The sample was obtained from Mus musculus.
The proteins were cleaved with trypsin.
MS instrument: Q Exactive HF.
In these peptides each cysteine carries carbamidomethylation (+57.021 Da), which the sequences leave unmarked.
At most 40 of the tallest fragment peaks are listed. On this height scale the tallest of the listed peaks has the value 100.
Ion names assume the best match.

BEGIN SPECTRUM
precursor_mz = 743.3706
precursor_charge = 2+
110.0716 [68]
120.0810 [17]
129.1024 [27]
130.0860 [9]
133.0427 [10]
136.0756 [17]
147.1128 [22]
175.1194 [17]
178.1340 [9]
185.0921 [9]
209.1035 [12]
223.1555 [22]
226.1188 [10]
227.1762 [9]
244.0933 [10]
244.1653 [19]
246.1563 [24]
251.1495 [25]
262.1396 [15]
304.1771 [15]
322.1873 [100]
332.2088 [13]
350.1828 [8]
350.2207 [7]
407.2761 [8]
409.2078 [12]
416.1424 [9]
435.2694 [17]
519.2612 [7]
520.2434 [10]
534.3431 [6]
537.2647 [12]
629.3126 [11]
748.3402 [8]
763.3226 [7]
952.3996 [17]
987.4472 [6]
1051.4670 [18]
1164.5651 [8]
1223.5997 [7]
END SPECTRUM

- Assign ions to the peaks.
  147.11 [y1 +K]; 262.14 [y2 +D]; 409.21 [y3 +F]; 537.26 [y4 +Q]; 952.40 [y8]; 1051.47 [y9 +V]; 322.19 [b3 +LAH]; 435.27 [b4 +L]; 534.34 [b5 +V]; 129.10 [y1-H2O]; 130.09 [y1-NH3]; 519.26 [y4-H2O]; 520.24 [y4-NH3]; 763.32 [y6-NH3]; 304.18 [b3-H2O]; 407.28 [a4]; 209.10 [internal AH]; 223.16 [internal HL-CO]; 244.09 [internal DQ]; 251.15 [internal HL]; 350.22 [internal HLV]; 416.14 [internal GDQD]; 110.07 [H immonium]; 120.08 [F immonium]

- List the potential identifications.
  LAHLVGDQDQFDK
Reliability: 99%

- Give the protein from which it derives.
  Aminopeptidase B (Rnpep, Q8VCT3), residues 424 to 436.

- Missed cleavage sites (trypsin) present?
  Missed cleavages: none.

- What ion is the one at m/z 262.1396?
  At m/z 262.1396: y2, corresponding to the last 2 residues (DK), charge 1+.